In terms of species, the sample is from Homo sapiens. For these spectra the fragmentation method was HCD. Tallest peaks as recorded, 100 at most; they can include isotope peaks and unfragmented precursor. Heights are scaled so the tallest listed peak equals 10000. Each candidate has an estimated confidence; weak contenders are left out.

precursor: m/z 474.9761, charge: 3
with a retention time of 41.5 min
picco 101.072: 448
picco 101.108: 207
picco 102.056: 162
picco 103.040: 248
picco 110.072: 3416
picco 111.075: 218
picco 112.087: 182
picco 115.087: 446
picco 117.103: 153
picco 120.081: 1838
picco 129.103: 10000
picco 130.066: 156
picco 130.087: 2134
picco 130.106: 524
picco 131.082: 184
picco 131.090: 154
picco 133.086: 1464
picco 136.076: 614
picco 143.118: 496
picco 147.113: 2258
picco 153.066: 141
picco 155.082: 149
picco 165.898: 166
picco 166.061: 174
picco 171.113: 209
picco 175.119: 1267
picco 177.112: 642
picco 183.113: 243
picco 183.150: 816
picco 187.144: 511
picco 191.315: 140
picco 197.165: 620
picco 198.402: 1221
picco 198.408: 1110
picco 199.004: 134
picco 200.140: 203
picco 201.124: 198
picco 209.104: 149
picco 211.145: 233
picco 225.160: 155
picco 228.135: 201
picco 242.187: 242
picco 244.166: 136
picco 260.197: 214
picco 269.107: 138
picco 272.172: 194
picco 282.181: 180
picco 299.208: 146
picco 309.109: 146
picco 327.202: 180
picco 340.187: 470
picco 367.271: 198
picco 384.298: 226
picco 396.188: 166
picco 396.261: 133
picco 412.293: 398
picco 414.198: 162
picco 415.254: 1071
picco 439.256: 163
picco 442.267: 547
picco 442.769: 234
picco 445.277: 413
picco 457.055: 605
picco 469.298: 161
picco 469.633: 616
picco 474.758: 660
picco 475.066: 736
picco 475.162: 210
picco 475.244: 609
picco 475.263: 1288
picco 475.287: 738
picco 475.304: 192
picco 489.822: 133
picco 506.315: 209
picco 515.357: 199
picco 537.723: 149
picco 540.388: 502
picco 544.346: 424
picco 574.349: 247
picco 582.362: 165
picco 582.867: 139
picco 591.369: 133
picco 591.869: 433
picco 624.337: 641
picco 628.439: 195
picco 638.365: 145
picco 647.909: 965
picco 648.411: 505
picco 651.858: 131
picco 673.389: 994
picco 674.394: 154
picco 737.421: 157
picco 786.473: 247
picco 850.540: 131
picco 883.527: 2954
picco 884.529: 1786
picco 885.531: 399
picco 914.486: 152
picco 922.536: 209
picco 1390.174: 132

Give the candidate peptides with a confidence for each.
KLGLKPLEVNAIK
Certainty: almost certain

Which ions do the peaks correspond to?
101.108 (a1); 102.056 (immonium E); 129.103 (y1-18); 130.087 (y1-17); 130.106 (y1-18 iso1); 131.090 (y1-17 iso1); 147.113 (y1); 225.160 (b2-17); 242.187 (b2); 260.197 (y2); 282.181 (b3-17); 299.208 (b3); 340.187 (PLE internal); 384.298 (a4); 396.261 (GLKP internal); 412.293 (b4); 414.198 (EVNA internal); 439.256 (PLEV internal); 442.267 (y8^2); 442.769 (y8^2 iso1); 445.277 (y4); 469.298 (precursor-17^3); 489.822 (b9^2); 506.315 (y9^2); 540.388 (b5); 544.346 (y5); 582.362 (b11^2); 582.867 (b11^2 iso1); 591.369 (y11^2); 624.337 (PLEVNA internal); 647.909 (y12^2); 648.411 (y12^2 iso1); 673.389 (y6); 674.394 (y6 iso1); 786.473 (y7); 883.527 (y8); 884.529 (y8 iso1); 885.531 (y8 iso2)

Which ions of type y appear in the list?
y1, y2, y4, y5, y6, y7, y8, y9, y11 and y12.

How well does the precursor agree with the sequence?
The theoretical m/z is 474.9729, which gives an error of +6.7 ppm.